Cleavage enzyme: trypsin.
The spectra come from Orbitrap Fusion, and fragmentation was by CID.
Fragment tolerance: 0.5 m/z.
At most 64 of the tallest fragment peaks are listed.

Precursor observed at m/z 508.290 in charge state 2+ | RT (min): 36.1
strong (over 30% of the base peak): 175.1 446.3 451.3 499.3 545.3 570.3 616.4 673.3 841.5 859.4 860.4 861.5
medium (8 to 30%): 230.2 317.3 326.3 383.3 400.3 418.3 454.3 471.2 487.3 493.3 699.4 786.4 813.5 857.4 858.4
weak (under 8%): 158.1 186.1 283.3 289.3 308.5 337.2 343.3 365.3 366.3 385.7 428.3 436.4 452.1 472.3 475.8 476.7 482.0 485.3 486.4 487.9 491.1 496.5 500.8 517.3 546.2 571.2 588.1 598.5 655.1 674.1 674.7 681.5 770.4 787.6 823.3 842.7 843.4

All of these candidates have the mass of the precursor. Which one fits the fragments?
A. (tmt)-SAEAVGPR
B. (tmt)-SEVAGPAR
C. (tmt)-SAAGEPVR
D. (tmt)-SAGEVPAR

Answer: B

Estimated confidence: 0.99
Labelled peaks: 175.1 y1, 343.3 y3, 400.3 y4, 471.2 y5, 570.3 y6, 699.4 y7, 317.3 b1, 446.3 b2, 545.3 b3, 616.4 b4, 673.3 b5, 770.4 b6, 841.5 b7, 158.1 y1-NH3, 326.3 y3-NH3, 383.3 y4-NH3, 454.3 y5-NH3, 428.3 b2-H2O, 598.5 b4-H2O, 289.3 a1, 418.3 a2, 517.3 a3, 813.5 a7, 499.3 parent-H2O++, 472.3 y5 isotope, 546.2 b3 isotope, 571.2 y6 isotope